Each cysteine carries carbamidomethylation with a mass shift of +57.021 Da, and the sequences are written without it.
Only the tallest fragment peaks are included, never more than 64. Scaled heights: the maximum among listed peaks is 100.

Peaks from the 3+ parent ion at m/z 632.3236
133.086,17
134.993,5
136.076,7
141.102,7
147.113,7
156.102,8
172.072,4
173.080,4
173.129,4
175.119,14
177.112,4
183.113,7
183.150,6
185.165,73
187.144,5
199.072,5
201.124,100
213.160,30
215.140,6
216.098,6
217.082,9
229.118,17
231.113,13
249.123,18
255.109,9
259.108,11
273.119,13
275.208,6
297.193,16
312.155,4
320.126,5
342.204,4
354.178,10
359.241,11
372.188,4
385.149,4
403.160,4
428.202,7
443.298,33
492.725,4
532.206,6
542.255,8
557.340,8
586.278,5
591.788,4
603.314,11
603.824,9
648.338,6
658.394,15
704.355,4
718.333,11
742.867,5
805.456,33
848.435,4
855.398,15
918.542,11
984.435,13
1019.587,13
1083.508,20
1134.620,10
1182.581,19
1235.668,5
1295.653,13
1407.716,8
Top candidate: DIGNTVIVVEHDEDAIR
Assignment confidence: secure, 99%
Formula: C80H131N23O30
Mass error: +3.0 ppm
Matched intensity: 39%
Backbone bonds with an ion: 10 of 16
Observed mass: 1893.949 Da
Peak annotations:
m/z 175.119: y1
m/z 201.124: a2
m/z 229.118: b2
m/z 255.109: GNT-H2O internal
m/z 273.119: GNT internal
m/z 359.241: y3
m/z 372.188: GNTV internal
m/z 428.202: y7²⁺
m/z 492.725: y8²⁺
m/z 542.255: y9²⁺
m/z 586.278: y5-NH3
m/z 591.788: y10²⁺
m/z 603.314: y5
m/z 648.338: y11²⁺
m/z 718.333: y6
m/z 855.398: y7
m/z 984.435: y8
m/z 1083.508: y9
m/z 1182.581: y10
m/z 1295.653: y11

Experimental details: Digestion was done with trypsin. Data were collected with HCD fragmentation on Q Exactive.